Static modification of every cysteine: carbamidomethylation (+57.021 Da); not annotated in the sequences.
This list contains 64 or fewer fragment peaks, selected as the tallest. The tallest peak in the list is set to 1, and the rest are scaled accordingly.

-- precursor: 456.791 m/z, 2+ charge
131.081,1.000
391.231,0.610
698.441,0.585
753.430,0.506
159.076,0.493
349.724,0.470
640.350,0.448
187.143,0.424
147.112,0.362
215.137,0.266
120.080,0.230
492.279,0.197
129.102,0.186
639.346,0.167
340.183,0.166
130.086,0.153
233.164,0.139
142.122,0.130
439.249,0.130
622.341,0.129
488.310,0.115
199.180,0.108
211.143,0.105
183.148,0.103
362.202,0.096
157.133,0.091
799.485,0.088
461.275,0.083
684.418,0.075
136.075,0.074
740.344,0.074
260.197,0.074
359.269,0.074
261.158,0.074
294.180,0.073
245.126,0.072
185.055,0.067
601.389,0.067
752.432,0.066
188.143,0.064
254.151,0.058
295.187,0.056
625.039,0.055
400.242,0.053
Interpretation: ITPLEVLK
Conf.: 99%
Modified residues: none
Chemical formula: C43H77N9O12
Theoretical neutral mass: 911.5692 Da
Intensity explained: 36%
Cleavages seen: 7 of 7
Protein: ATPase family AAA domain-containing protein 3 (atad-3, Q20748)
Precursor neutral mass: 911.567 Da
Assigned peaks:
  129.102 y1-H2O
  130.086 y1-NH3
  147.112 y1
  187.143 a2
  215.137 b2
  260.197 y2
  294.180 b3-H2O
  340.183 int(PLE)
  349.724 y6²⁺
  359.269 y3
  400.242 y7²⁺
  488.310 y4
  601.389 y5
  698.441 y6
  799.485 y7

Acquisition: Species sampled: Caenorhabditis elegans. Recorded for this sample: material: embryos; treatment: heat stress (26 °C); extract: GFP-Trap immunoprecipitation. Protease for the digest: trypsin. MS instrument: Orbitrap Exploris 480 | fragmentation: HCD.